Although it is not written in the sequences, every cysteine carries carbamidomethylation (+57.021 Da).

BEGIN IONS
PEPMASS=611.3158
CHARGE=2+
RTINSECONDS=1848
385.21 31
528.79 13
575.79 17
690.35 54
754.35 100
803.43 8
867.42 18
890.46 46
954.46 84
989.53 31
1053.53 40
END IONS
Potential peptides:
* APVSLPM[+15.9949]ESFK (confidence 0.99)
Mods: oxidation on M7
Calculated mass: 1220.6111 Da
Mass error: +4.9 ppm
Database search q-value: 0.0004
Species: Arabidopsis thaliana
Precursor neutral mass: 1220.617 Da
Order taken from the database: P6-K11
Matched peaks: 754.35 [y6], 954.46 [y8], 690.35 [y6-CH4SO], 890.46 [y8-CH4SO], 1053.53 [y9], 989.53 [y9-CH4SO], 867.42 [y7], 575.79 [y10 2+], 803.43 [y7-CH4SO]

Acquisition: Organism of origin: Arabidopsis thaliana. Recorded for this sample: strain: Col-0; time: 2.5 weeks growth; medium: soil, 16 hour photoperiod. Cleaved with trypsin. Spectrometer: Q Exactive.